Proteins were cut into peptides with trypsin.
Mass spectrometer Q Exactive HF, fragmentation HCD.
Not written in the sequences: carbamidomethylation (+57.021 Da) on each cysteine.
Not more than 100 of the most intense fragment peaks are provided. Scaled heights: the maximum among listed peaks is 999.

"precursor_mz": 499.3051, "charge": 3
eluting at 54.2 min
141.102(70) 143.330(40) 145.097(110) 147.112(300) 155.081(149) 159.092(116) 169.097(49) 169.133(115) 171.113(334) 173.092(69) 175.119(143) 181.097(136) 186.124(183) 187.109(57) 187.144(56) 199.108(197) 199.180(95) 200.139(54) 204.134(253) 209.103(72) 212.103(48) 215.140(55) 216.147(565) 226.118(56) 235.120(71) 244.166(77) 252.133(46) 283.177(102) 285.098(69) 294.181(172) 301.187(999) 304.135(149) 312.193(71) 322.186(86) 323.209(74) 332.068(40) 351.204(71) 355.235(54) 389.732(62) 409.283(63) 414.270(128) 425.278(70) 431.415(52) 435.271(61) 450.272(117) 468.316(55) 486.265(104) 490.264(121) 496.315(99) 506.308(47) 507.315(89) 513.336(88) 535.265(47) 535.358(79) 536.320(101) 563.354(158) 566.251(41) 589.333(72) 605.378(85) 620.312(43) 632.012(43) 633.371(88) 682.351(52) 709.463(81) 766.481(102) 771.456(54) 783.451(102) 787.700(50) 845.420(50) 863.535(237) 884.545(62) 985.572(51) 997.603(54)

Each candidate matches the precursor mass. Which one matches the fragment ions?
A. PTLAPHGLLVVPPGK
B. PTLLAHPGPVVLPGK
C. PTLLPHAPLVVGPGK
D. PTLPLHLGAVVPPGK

Best fit: B
b and y ions matched to peaks: 7 for A, 15 for B, 8 for C and 5 for D.

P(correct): 99%
Peak labels: 147.112 -> y1 | 204.134 -> y2 | 301.187 -> y3 | 414.270 -> y4 | 513.336 -> y5 | 709.463 -> y7 | 355.235 -> y7(2+) | 766.481 -> y8 | 863.535 -> y9 | 536.320 -> y11(2+) | 199.108 -> b2 | 312.193 -> b3 | 425.278 -> b4 | 496.315 -> b5 | 633.371 -> b6 | 186.124 -> y2-18 | 187.109 -> y2-17 | 283.177 -> y3-18 | 181.097 -> b2-18 | 294.181 -> b3-18 | 171.113 -> a2 | 468.316 -> a5 | 605.378 -> a6 | 155.081 -> internal PG | 187.144 -> internal TL-28 | 209.103 -> internal AH | 215.140 -> internal TL | 235.120 -> internal HP | 252.133 -> internal PGP | 322.186 -> internal LAH | 351.204 -> internal PGPV | 409.283 -> internal PVVL | 435.271 -> internal LLAH | 450.272 -> internal PGPVV | 563.354 -> internal PGPVVL